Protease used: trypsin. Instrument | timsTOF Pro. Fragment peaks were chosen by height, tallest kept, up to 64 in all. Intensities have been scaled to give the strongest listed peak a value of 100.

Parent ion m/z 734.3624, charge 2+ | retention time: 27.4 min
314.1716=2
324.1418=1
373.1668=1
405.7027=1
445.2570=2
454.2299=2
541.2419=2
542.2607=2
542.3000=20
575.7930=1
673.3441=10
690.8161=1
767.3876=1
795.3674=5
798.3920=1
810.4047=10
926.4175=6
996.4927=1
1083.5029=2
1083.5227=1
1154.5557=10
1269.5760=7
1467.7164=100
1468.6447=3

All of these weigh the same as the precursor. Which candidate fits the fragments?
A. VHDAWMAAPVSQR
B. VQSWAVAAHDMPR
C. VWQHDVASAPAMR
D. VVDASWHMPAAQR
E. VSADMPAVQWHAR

Option D. b and y ions with a match: 0 for A, 0 for B, 0 for C, 13 for D and 1 for E.

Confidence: 99%
Annotation:
445.26	y4
542.30	y5 +P
673.34	y6 +M
810.40	y7 +H
405.70	y7^2+
996.49	y8 +W
1083.52	y9 +S
542.26	y9^2+
1154.56	y10 +A
1269.58	y11 +D
314.17	b3 +VVD
795.37	b7
926.42	b8 +M
454.23	b5-H2O
767.39	a7
1467.72	precursor